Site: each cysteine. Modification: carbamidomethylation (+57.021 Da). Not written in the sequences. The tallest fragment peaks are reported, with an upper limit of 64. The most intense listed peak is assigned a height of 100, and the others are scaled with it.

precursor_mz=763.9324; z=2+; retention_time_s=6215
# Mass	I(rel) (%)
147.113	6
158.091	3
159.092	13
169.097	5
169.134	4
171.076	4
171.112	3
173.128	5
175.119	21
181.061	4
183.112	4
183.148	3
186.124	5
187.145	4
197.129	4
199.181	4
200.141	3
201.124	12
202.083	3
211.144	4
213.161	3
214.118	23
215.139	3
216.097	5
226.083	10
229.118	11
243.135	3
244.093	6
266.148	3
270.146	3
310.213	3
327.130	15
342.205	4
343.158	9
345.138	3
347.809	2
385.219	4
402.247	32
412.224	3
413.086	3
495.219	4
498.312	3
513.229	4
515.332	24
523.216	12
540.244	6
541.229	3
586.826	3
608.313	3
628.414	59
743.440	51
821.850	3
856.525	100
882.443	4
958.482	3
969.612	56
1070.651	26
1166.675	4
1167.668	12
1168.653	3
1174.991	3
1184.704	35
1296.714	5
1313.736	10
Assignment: GGVENTILDILGGLR [almost certain]
Mods: none; Chemical formula: C66H115N19O22; Calculated monoisotopic mass: 1525.8464 Da; Precursor mass error: +2.5 ppm; From protein: GMP reductase (GMPR, A0A9L0RU19); Location: 306-320
Peaks accounted for:
158.091	y1-NH3
171.112	internal LG
175.119	y1
186.124	a3
187.145	internal TI-CO
197.129	internal TI-H2O
201.124	internal VE-CO
214.118	b3
215.139	internal TI
216.097	internal NT
226.083	internal EN-H2O
229.118	internal VE
244.093	internal EN
327.130	internal ENT-H2O
342.205	internal ILD
343.158	b4
345.138	internal ENT
385.219	y4-NH3
402.247	y4
498.312	y5-NH3
515.332	y5
540.244	b6-H2O
541.229	b6-NH3
628.414	y6
743.440	y7
856.525	y8
969.612	y9
1070.651	y10
1166.675	y11-H2O
1167.668	y11-NH3
1184.704	y11
1296.714	y12-NH3
1313.736	y12

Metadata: Sample organism: Equus caballus. The digestion used trypsin. Tandem mass spectra were obtained by HCD.